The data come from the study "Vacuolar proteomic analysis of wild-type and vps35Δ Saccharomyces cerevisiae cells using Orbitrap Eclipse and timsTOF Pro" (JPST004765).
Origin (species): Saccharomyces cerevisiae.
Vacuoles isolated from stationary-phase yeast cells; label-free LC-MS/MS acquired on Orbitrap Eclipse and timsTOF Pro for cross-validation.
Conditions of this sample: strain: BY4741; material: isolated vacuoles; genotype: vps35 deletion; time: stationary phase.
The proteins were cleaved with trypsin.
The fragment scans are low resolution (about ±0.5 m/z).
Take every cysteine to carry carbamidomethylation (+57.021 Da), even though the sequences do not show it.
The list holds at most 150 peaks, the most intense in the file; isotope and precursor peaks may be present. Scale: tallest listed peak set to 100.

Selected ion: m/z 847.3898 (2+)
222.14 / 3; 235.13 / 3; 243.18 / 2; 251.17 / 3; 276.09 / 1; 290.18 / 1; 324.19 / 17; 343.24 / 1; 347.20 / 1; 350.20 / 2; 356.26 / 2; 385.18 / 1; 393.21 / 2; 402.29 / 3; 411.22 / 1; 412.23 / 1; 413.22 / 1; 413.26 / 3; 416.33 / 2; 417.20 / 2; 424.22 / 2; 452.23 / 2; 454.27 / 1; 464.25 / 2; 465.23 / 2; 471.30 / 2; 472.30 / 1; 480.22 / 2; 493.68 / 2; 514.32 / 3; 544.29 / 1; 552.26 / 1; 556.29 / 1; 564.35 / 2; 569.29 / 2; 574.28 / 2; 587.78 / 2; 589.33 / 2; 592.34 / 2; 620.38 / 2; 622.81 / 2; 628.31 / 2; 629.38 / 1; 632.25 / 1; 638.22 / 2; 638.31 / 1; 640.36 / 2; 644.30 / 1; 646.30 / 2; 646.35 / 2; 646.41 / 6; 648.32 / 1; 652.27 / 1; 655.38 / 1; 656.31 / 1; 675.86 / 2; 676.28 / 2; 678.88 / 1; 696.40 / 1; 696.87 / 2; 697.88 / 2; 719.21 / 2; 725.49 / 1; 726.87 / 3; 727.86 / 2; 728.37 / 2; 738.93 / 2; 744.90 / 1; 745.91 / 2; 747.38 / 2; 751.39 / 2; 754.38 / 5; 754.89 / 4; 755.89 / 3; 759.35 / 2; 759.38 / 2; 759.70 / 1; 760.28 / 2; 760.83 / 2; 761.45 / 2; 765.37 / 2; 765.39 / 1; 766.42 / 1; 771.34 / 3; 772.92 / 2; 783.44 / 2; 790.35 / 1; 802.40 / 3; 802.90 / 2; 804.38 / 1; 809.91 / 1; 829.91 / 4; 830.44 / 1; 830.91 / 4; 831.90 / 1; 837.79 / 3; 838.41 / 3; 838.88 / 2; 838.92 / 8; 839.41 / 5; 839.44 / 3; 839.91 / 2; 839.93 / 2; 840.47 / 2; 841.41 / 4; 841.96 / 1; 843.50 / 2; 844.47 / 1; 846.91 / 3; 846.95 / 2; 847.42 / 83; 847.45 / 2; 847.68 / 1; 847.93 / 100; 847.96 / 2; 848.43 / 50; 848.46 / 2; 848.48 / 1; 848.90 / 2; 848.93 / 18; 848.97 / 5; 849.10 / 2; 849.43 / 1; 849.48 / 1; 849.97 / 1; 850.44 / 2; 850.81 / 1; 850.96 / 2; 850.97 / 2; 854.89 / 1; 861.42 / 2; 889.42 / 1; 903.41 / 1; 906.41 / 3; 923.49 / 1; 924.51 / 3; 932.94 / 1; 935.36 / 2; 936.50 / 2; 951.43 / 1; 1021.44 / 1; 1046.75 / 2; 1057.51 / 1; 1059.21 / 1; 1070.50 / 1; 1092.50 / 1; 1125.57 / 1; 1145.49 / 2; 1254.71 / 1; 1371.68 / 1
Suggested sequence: WHSASSDYNPFLNR (high)
Formula: C76H104N22O23
Precursor error: +0.3 ppm
Intensity explained: 9%
Bonds covered: 7 of 13
Species: Saccharomyces cerevisiae
Measured neutral mass: 1692.765 Da
Order taken from the database: W1-H2, A4-S5, S6-D7, Y8-N9, L12-R14
Assignments:
b2+: 324.19
y3-NH3+: 385.18
b3-H2O+: 393.21
y3+: 402.29
b3+: 411.22
a4+: 454.27
b4-H2O+: 464.25
b5+: 569.29
b6-H2O+: 638.22
y5+: 646.41
b7+: 771.34
precursor-H2O++: 838.41
y7+: 923.49
y8-NH3+: 1021.44
y9+: 1125.57
b10+: 1145.49